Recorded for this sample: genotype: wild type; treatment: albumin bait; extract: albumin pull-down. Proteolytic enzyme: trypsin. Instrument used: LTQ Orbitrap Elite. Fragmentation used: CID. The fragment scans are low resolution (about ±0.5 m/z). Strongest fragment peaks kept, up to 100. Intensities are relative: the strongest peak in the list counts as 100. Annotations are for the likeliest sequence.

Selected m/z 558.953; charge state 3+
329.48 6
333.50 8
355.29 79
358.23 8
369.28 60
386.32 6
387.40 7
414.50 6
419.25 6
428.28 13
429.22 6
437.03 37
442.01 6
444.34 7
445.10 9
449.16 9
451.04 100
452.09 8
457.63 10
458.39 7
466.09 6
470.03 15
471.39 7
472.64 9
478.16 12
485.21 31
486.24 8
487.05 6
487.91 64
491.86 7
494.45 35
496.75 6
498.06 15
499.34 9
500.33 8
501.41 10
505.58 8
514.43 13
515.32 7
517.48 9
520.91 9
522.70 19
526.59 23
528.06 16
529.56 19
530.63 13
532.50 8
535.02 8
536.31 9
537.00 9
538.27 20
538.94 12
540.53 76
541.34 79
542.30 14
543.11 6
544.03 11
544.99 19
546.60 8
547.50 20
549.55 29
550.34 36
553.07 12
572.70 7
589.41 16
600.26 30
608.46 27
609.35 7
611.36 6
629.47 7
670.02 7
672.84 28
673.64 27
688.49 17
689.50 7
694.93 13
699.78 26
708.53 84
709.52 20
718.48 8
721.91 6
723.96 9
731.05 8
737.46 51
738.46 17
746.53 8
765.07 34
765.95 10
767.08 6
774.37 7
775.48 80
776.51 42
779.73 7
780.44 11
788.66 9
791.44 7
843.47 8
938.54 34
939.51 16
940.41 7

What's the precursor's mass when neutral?
(m/z − 1.00728) × 3 = 1673.837 Da.

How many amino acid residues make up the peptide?
It has 14 residues.

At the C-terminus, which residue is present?
K, that is, lysine.

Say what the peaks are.
| m/z | ion |
|---|---|
| 589.41 | y5 |
| 688.49 | y6 |
| 775.48 | y7 |
| 938.54 | y8 |
| 470.03 | y8^2 |
| 538.27 | y9^2 |
| 731.05 | y12^2 |
| 487.91 | y12^3 |
| 788.66 | y13^2 |
| 600.26 | b5 |
| 737.46 | b6 |
| 369.28 | b6^2 |
| 451.04 | b7^2 |
| 494.45 | b8^2 |
| 544.03 | b9^2 |
| 608.46 | b10^2 |
| 672.84 | b11^2 |
| 708.53 | b12^2 |
| 765.07 | b13^2 |
| 689.50 | y6+i |
| 738.46 | b6+i |
| 776.51 | y7+i |
| 939.51 | y8+i |

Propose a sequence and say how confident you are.
#1 VDRTQHYSVEEAIK (confidence 99%)

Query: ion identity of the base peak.
Peak at m/z 451.04, assigned b7^2: the first 7 residues (VDRTQHY), charge 2+.

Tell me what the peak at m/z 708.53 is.
m/z: 708.53 | Ion: b12^2 | Description: the first 12 residues (VDRTQHYSVEEA), charge 2+

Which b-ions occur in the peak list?
b5, b6, b7, b8, b9, b10, b11, b12 and b13.

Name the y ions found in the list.
y5, y6, y7, y8, y9, y12 and y13.